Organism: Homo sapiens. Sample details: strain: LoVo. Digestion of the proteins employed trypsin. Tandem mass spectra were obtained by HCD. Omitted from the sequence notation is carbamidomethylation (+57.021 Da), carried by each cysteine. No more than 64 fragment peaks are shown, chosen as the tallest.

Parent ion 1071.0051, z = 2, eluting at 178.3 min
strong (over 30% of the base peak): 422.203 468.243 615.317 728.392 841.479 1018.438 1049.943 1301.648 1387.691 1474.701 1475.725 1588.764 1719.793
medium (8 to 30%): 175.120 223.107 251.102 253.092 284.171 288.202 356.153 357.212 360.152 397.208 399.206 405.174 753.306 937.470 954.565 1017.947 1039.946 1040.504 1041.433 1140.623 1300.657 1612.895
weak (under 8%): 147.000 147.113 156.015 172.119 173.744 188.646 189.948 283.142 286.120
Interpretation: [Carbamyl]-SYKMNSSCADILLFASYK
Assignment confidence: moderate, 80%
Lower-ranked matches: SYK[Carbamyl]MNSSCADILLFASYK [very weak, 15%]
These differ only in where the modification sits.
From protein: Pre-mRNA-processing-splicing factor 8 (PRPF8, Q6P2Q9)
Residues: 1619-1636
Measured neutral mass: 2139.996 Da
Peak identities (top candidate): y1 (147.113) | internal SY-CO (223.107) | internal SY (251.102) | y3 (397.208) | b3-NH3 (405.174) | b3 (422.203) | y4 (468.243) | y5 (615.317) | y6 (728.392) | y7 (841.479) | y8 (954.565) | y10 (1140.623) | y11 (1300.657) | y12 (1387.691) | y14 (1588.764) | y15 (1719.793)